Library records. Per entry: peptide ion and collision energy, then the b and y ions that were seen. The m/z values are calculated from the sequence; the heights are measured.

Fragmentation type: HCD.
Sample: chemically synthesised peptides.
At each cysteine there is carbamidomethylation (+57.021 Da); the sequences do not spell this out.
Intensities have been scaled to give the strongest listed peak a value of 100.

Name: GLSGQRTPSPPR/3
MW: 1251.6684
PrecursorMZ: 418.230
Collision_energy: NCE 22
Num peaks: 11
171.11 8 b2
258.14 1 b3
277.16 2 y5²⁺
369.22 3 y3
399.22 1 b8²⁺
405.73 1 y7²⁺
456.26 1 y4
469.76 3 y8²⁺
498.27 14 y9²⁺
541.79 100 y10²⁺
553.31 4 y5

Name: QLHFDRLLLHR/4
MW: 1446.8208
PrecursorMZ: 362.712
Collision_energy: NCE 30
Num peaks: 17
156.59 22 y2²⁺
175.12 88 y1
213.13 5 y3²⁺
269.68 4 y4²⁺
269.85 4 y6³⁺
308.19 1 y7³⁺
312.18 100 y2
326.22 2 y5²⁺
357.21 13 y8³⁺
402.90 52 y9³⁺
404.27 23 y6²⁺
425.26 52 y3
461.78 43 y7²⁺
535.32 88 y8²⁺
538.35 15 y4
603.85 11 y9²⁺
651.43 10 y5

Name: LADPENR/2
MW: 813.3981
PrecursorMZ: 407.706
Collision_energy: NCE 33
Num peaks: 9
175.12 4 y1
185.13 11 b2
258.13 8 y4²⁺
289.16 16 y2
300.16 4 b3
418.20 5 y3
515.26 100 y4
630.28 14 y5
701.32 12 y6

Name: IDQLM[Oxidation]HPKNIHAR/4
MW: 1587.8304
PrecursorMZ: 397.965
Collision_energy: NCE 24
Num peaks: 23
175.12 9 y1
192.11 3 y3²⁺
229.12 17 b2
246.16 6 y2
279.17 5 y7³⁺
305.67 2 y5²⁺
324.85 2 y8³⁺
357.18 5 b3
373.87 8 y9³⁺
383.21 13 y3
411.56 15 y10³⁺
418.25 49 y7²⁺
448.57 100 b11³⁺
454.25 14 y11³⁺
486.78 22 y8²⁺
492.59 97 y12³⁺
496.30 5 y4
560.30 31 y9²⁺
610.34 16 y5
616.84 80 y10²⁺
672.35 6 b11²⁺
738.44 4 y6
835.49 12 y7

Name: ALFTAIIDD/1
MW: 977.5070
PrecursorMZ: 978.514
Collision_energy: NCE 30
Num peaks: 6
185.13 21 b2
249.07 13 y2
332.20 18 b3
433.24 50 b4
504.28 100 b5
617.37 41 b6

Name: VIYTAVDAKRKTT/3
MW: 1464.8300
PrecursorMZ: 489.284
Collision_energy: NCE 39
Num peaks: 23
120.07 7 y1
213.16 49 b2
221.11 6 y2
317.21 2 y5²⁺
349.21 8 y3
352.72 30 y6²⁺
376.22 1 b3
410.24 28 y7²⁺
459.77 37 y8²⁺
477.27 3 b4
495.29 53 y9²⁺
505.31 21 y4
545.81 53 y10²⁺
559.32 1 b10²⁺
627.35 30 y11²⁺
633.40 22 y5
683.89 3 y12²⁺
704.44 66 y6
819.47 100 y7
918.54 47 y8
989.57 58 y9
1090.62 23 y10
1253.68 2 y11

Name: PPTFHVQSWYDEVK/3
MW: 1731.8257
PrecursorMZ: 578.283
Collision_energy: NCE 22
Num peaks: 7
246.18 40 y2
404.21 40 b7²⁺
580.29 40 b5
679.81 20 b11²⁺
744.33 40 b12²⁺
818.39 100 y13²⁺
926.43 40 y7

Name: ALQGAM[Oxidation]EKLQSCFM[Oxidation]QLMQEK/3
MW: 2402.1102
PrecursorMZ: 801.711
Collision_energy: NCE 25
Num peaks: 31
147.11 12 y1
185.13 31 b2
276.16 12 y2
313.19 27 b3
370.21 7 b4
404.21 19 y3
441.25 8 b5
535.25 29 y4
535.75 5 y8²⁺
543.78 10 b10²⁺
587.30 5 b11²⁺
615.77 5 y9²⁺
648.34 8 y5
659.29 7 y10²⁺
667.32 8 b12²⁺
740.85 5 b13²⁺
776.40 15 y6
814.37 8 b14²⁺
843.90 8 y13²⁺
908.43 3 y14²⁺
923.43 15 y7
934.94 14 b16²⁺
958.50 5 b9
981.94 22 y15²⁺
1017.46 19 y16²⁺
1045.97 100 y17²⁺
1070.50 12 y8
1086.56 10 b10
1110.00 25 y18²⁺
1173.59 7 b11
1317.56 12 y10

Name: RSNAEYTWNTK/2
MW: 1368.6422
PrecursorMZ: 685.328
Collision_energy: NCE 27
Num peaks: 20
147.11 53 y1
244.14 2 b2
248.16 100 y2
358.18 6 b3
362.20 66 y3
411.69 9 b7²⁺
429.22 9 b4
504.73 6 b8²⁺
548.28 28 y4
558.26 49 b5
561.75 9 b9²⁺
612.28 40 b10²⁺
649.33 23 y5
721.33 51 b6
812.39 15 y6
822.37 92 b7
1008.45 77 b8
1122.50 81 b9
1213.55 9 y10
1223.54 36 b10

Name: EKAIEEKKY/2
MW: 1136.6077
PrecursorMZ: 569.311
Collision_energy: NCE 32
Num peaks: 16
182.08 19 y1
258.14 37 b2
310.18 54 y2
329.18 43 b3
438.27 36 y3
440.74 4 y7²⁺
442.27 9 b4
478.77 33 b8²⁺
504.79 31 y8²⁺
567.31 21 y4
571.31 16 b5
696.36 48 y5
809.44 40 y6
828.45 10 b7
880.48 100 y7
956.54 13 b8

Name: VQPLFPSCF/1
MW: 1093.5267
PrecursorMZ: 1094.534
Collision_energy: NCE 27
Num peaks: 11
228.13 11 b2
325.19 4 b3
326.12 12 y2
413.15 4 y3
438.27 10 b4
510.20 100 y4
585.34 21 b5
657.27 36 y5
682.39 1 b6
867.41 64 y7
929.45 2 b8

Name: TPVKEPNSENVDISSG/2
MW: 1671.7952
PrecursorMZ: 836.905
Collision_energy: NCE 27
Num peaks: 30
163.07 6 y2
199.11 6 b2
250.10 17 y3
298.18 9 b3
363.19 4 y4
426.27 7 b4
478.21 4 y5
491.75 2 b9²⁺
548.77 15 b10²⁺
555.31 15 b5
577.28 1 y6
598.30 14 b11²⁺
655.81 100 b12²⁺
691.33 2 y7
712.36 22 b13²⁺
737.85 2 y14²⁺
755.87 12 b14²⁺
766.41 5 b7
786.38 3 y15²⁺
799.39 3 b15²⁺
853.44 3 b8
982.48 9 b9
1096.53 7 b10
1118.50 4 y11
1195.60 14 b11
1247.54 1 y12
1310.62 19 b12
1375.63 3 y13
1423.71 8 b13
1474.70 1 y14